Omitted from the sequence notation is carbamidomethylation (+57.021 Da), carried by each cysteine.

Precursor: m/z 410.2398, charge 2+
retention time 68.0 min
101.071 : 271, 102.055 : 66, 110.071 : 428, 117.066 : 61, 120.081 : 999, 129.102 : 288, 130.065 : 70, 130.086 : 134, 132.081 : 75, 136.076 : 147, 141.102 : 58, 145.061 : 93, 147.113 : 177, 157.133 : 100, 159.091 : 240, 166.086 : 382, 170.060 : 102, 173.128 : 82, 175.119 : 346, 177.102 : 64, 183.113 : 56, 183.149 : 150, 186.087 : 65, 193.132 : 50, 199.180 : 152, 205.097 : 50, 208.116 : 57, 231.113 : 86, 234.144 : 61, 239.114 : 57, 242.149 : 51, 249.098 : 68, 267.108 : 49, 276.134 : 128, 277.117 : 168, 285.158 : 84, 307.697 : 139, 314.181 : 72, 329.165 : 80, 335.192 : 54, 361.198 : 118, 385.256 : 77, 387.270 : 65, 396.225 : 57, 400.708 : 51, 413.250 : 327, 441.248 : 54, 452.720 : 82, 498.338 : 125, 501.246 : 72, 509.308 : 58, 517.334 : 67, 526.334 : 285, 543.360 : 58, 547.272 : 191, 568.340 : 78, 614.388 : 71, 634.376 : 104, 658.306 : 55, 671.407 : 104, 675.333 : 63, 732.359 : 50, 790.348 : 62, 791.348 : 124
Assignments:
ion	m/z
Imm-F	120.081
y1+	166.086
b4+	413.250
b5+	526.334
Imm-Q	101.071
y2-NH3+	277.117
y2-H2O+	276.134
a5+	498.338
GQV internal	285.158
a4+	385.256
b3+	314.181
b5-NH3+	509.308
b4-NH3+	396.225
Sequence: KGQVIQF
Conf.: 0.99
Chemical formula: C38H62N10O10
Calculated mass: 818.4650 Da
Matched intensity: 37%
Order not shown by the fragments: K1-Q3

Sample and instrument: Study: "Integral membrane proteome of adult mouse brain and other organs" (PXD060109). Origin (species): Mus musculus. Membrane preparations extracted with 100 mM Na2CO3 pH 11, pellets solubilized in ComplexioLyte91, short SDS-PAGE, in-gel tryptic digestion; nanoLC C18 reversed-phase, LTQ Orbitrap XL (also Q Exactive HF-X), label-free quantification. The proteins were cleaved with trypsin.